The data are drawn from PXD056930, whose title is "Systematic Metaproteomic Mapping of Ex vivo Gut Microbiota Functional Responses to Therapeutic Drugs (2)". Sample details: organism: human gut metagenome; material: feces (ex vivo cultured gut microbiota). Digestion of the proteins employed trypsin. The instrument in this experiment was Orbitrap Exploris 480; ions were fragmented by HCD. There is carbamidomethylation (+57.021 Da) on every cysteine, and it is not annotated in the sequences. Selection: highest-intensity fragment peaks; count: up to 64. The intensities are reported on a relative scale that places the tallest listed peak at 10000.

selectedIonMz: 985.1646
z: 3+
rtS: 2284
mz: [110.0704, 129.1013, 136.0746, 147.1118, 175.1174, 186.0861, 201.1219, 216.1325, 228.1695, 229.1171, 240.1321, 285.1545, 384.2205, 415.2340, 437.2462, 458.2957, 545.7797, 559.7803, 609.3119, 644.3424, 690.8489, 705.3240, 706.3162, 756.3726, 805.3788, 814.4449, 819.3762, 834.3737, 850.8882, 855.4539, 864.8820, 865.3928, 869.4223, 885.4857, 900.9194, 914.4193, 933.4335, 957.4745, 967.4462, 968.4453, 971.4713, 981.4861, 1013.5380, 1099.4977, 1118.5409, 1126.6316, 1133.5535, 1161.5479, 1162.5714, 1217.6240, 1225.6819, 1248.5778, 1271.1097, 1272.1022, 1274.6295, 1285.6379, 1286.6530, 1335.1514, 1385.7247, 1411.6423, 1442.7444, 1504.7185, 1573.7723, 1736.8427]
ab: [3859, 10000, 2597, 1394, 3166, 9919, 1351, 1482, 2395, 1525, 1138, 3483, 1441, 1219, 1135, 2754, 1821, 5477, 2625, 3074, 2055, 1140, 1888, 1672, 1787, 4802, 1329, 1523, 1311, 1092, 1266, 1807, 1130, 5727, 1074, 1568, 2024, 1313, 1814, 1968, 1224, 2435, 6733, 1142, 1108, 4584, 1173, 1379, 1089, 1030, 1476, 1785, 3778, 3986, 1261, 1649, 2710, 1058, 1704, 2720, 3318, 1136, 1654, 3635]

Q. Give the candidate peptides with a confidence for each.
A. ANVKPEQVDHVYMGCVIQAGLGQNVAR
Estimated probability: 0.99
Other possibilities: none close

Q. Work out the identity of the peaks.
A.
110.0704  immonium H
136.0746  immonium Y
175.1174  y1
186.0861  b2
228.1695  int. VK
285.1545  b3
559.7803  b10^2+
609.3119  b11^2+
644.3424  y6
690.8489  b12^2+
756.3726  b13^2+
814.4449  y8
864.8820  b15^2+
885.4857  y9
914.4193  b16^2+
981.4861  b9
1013.5380  y10
1118.5409  b10
1126.6316  y11
1217.6240  b11
1225.6819  y12
1271.1097  y23^2+
1335.1514  y24^2+
1385.7247  y13
1442.7444  y14
1573.7723  y15
1736.8427  y16

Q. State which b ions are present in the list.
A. b2, b3, b9, b10, b11, b12, b13, b15 and b16.

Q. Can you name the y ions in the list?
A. y1, y6, y8, y9, y10, y11, y12, y13, y14, y15, y16, y23 and y24.